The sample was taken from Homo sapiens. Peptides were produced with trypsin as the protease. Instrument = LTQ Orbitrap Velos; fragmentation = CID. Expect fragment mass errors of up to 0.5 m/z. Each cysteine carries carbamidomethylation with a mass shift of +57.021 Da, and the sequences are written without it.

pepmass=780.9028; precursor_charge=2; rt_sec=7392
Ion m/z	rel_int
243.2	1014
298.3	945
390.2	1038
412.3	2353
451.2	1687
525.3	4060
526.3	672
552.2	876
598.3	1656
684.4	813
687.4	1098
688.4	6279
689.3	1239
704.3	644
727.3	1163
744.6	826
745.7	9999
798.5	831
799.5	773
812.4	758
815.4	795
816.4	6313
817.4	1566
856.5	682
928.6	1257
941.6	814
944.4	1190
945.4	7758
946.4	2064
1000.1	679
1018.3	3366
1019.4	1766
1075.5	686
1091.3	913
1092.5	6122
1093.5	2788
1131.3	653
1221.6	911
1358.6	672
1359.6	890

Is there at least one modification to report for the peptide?
Yes, this peptide has a heavy SILAC label on R12.

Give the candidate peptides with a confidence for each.
EPLEFEQYLNLR(+10.01)
Reliability: 99%

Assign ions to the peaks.
298.3 y2 | 412.3 y3 | 451.2 b4-H2O | 525.3 y4 | 526.3 y4 13C | 598.3 b5-H2O | 688.4 y5 | 689.3 y5 13C | 727.3 b6-H2O | 816.4 y6 | 817.4 y6 13C | 856.5 b7-NH3 | 945.4 y7 | 946.4 y7 13C | 1075.5 y8-NH3 | 1092.5 y8 | 1093.5 y8 13C | 1221.6 y9 | 1358.6 b11-H2O | 1359.6 b11-NH3

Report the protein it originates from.
DnaJ homolog subfamily C member 13 (DNAJC13, O75165), residues 211 to 222.

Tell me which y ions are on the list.
y2, y3, y4, y5, y6, y7, y8 and y9.